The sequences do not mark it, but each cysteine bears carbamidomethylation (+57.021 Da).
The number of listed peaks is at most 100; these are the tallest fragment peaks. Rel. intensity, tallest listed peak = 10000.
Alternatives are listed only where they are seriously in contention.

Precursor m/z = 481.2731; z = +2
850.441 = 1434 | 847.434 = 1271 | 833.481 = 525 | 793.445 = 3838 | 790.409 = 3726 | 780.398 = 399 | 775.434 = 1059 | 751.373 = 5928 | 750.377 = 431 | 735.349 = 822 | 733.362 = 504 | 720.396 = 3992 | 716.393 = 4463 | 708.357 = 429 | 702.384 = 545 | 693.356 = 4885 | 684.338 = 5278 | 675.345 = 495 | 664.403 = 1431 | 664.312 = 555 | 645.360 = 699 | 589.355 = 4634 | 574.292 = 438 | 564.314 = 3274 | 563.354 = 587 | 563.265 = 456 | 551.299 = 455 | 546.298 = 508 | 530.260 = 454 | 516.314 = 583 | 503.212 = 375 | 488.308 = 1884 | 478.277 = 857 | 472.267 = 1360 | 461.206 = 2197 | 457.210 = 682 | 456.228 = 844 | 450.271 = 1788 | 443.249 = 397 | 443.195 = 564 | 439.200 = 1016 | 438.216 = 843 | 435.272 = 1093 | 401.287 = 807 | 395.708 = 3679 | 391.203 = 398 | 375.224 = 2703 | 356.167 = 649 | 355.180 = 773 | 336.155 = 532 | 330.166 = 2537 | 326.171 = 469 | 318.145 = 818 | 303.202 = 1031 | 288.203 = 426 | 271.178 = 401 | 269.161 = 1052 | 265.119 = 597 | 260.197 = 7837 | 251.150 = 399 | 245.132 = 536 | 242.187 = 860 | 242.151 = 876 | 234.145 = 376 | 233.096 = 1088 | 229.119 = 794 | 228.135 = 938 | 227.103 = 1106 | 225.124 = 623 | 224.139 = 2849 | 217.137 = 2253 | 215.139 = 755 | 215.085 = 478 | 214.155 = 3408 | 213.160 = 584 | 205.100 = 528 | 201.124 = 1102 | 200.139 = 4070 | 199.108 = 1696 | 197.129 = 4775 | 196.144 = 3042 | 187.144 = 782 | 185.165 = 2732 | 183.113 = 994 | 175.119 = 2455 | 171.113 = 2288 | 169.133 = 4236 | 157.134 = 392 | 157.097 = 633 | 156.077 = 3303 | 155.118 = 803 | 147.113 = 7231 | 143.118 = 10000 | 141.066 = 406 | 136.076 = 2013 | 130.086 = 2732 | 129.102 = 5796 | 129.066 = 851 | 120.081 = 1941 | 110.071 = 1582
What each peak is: 129.102: y_1-H2O, 130.086: y_1-NH3, 147.113: y_1, 214.155: a_2, 224.139: b_2-H2O, 225.124: b_2-NH3, 242.151: b_2, 242.187: y_2-H2O, 260.197: y_2, 330.166: internal TID, 355.180: b_3-H2O, 356.167: b_3-NH3, 375.224: y_3, 443.249: internal TIDI, 456.228: b_4-H2O, 457.210: b_4-NH3, 461.206: internal MTID, 472.267: parent-H2O(2+), 488.308: y_4, 589.355: y_5, 684.338: b_6-H2O, 702.384: y_6-H2O, 720.396: y_6, 833.481: y_7
Best candidate: QLMTIDIK
Match probability: 99%
Close rivals: none close
Calculated monoisotopic mass: 960.5314 Da | Precursor mass error: +0.3 ppm | Explained intensity: 35% | Cleavages seen: 7 of 7
Apparently also in the isolation window: LMAEDILR, charge 2, m/z 480.76; its peaks: 175.119: y_1, 245.132: b_2, 288.203: y_2, 401.287: y_3, 516.314: y_4, 645.360: y_5, 716.393: y_6, 847.434: y_7

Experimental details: Protease used: trypsin. Tandem mass spectra were obtained on Orbitrap Exploris 480 by means of HCD fragmentation.